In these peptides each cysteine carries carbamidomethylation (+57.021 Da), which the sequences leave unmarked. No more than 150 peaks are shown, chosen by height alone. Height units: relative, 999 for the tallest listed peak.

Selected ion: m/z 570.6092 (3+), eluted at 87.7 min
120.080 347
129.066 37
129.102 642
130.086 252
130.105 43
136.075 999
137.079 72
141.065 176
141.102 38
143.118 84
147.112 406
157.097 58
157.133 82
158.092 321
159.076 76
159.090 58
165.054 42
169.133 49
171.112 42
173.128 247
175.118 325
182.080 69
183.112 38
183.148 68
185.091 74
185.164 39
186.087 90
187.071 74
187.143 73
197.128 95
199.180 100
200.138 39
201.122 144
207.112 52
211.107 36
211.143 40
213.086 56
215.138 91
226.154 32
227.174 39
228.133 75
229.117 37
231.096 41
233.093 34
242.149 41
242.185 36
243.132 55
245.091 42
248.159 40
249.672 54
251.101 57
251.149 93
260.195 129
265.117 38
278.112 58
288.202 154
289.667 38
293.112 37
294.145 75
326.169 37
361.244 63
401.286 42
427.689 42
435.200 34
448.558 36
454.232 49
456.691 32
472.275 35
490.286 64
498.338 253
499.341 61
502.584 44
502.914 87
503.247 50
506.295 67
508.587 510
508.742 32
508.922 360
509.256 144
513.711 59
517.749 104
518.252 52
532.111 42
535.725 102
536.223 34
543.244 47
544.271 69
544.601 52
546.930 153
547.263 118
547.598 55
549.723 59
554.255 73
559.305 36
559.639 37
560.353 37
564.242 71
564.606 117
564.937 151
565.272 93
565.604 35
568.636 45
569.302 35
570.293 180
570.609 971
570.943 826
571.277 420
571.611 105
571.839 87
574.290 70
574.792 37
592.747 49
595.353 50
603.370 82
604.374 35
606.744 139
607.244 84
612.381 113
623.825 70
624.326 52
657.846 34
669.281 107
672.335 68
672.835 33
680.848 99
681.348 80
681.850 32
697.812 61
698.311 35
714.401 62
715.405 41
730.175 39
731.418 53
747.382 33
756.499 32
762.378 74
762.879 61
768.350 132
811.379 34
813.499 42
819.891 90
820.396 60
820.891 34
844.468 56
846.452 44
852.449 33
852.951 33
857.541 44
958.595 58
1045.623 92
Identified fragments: [(175.118, "y1"), (288.202, "y2"), (401.286, "y3"), (498.338, "y4"), (249.672, "y4^2+"), (612.381, "y5"), (517.749, "y9^2+"), (574.290, "y10^2+"), (623.825, "y11^2+"), (680.848, "y12^2+"), (454.232, "y12^3+"), (762.378, "y13^2+"), (508.587, "y13^3+"), (819.891, "y14^2+"), (546.930, "y14^3+"), (187.071, "b2"), (158.092, "y1-17"), (595.353, "y5-17"), (508.742, "y9-18^2+"), (672.335, "y12-17^2+"), (811.379, "y14-17^2+"), (159.076, "a2"), (564.606, "prec-18^3+"), (564.937, "prec-17^3+"), (570.609, "prec^3+"), (136.075, "immonium Y"), (137.079, "immonium Y iso1"), (499.341, "y4 iso1"), (508.922, "y13^3+ iso1"), (509.256, "y13^3+ iso2"), (518.252, "y9^2+ iso1"), (547.263, "y14^3+ iso1"), (547.598, "y14^3+ iso2"), (565.272, "prec-17^3+ iso1"), (565.604, "prec-17^3+ iso2"), (570.943, "prec^3+ iso1"), (571.277, "prec^3+ iso2"), (571.611, "prec^3+ iso3"), (574.792, "y10^2+ iso1"), (624.326, "y11^2+ iso1"), (672.835, "y12-17^2+ iso1"), (681.348, "y12^2+ iso1"), (681.850, "y12^2+ iso2"), (762.879, "y13^2+ iso1"), (820.396, "y14^2+ iso1"), (820.891, "y14^2+ iso2")]
Peptide matches:
1. ADYNVLPASENPLLR with a calcium ion in place of two protons (+37.947 Da); the site is not settled (prob. 0.90)
Measured neutral mass: 1708.806 Da

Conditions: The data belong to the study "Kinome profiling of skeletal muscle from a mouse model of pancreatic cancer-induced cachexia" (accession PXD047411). Organism of origin: Mus musculus. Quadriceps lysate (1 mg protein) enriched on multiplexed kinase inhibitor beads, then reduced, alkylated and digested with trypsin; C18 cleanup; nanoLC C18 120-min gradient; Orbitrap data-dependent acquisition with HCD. Sample details: strain: C57BL/6J; material: quadriceps muscle; extract: multiplexed kinase inhibitor bead enrichment. The protein sample was treated with trypsin for digestion. Data were collected with HCD fragmentation on Q Exactive HF.